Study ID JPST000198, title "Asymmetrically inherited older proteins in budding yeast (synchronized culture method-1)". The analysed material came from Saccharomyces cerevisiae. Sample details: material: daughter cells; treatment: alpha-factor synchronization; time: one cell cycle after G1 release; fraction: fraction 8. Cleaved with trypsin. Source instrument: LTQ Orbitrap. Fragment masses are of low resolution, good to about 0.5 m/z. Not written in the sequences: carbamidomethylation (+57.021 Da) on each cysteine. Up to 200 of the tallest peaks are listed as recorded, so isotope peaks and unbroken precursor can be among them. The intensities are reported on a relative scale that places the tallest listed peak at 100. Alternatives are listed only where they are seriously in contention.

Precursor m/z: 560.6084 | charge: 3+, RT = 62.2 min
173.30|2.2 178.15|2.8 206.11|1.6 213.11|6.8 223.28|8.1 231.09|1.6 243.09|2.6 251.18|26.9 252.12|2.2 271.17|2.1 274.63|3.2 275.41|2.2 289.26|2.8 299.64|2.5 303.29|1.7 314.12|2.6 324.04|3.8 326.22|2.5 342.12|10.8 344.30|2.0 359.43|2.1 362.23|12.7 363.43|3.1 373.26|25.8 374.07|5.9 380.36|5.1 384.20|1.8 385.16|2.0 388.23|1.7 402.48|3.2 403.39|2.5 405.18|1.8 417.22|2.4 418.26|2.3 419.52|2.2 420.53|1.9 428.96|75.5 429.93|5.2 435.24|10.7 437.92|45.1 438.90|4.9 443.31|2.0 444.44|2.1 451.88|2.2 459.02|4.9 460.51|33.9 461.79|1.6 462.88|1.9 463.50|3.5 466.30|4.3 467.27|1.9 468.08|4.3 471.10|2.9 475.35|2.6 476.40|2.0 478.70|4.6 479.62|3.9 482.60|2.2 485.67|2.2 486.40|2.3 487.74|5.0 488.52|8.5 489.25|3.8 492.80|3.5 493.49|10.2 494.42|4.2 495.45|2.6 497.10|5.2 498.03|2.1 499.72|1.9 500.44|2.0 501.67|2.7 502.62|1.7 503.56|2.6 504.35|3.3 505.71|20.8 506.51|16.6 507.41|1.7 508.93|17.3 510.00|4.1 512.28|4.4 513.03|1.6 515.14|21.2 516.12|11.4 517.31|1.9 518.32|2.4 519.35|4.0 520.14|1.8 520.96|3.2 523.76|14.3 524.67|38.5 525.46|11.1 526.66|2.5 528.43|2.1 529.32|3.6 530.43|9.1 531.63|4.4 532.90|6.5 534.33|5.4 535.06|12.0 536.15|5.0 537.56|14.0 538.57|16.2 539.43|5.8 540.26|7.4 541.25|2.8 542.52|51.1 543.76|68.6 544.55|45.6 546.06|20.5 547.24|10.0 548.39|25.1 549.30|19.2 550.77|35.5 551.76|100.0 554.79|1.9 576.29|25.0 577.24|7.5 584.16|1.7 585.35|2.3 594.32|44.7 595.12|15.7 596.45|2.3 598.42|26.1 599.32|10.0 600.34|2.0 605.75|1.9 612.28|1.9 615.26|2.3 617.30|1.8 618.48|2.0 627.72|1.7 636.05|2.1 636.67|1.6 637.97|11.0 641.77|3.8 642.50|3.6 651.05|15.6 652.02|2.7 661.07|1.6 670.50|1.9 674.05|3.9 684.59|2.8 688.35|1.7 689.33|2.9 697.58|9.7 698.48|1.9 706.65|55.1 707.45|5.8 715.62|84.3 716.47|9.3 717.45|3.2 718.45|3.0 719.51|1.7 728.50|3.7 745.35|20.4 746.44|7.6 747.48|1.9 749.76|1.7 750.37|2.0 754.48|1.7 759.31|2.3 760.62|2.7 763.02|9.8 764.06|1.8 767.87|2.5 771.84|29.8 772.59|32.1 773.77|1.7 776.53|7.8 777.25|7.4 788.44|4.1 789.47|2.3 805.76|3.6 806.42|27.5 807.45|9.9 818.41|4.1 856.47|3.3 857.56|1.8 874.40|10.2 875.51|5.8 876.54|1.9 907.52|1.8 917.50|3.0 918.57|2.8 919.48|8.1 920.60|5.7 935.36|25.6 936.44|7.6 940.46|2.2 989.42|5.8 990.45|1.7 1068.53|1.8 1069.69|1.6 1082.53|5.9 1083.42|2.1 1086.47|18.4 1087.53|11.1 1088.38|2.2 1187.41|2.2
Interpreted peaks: 251.18 b2, 362.23 b3-H2O, 373.26 y5++, 435.24 y3, 437.92 y6++, 515.14 y12+++, 543.76 y8++, 576.29 b5-H2O, 577.24 b5-H2O 13C, 594.32 b5 or y9++, 598.42 y4, 599.32 y4 13C, 651.05 y10++, 715.62 y11++, 745.35 y5, 746.44 y5 13C, 763.02 y12-H2O++, 771.84 y12++, 806.42 b7, 807.45 b7 13C, 874.40 y6, 875.51 y6 13C, 935.36 b8, 936.44 b8 13C, 989.42 y7, 990.45 y7 13C, 1082.53 b9, 1083.42 b9 13C, 1086.47 y8, 1087.53 y8 13C
Proposed peptide: HLELTPDEFYCKK (firm)
Modifications: only the fixed ones | Molecular formula: C76H114N18O23S | Monoisotopic mass: 1678.8025 Da | Intensity explained: 35% | Backbone bonds with an ion: 9 of 12 | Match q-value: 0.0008 | Organism: Saccharomyces cerevisiae | Observed mass: 1678.803 Da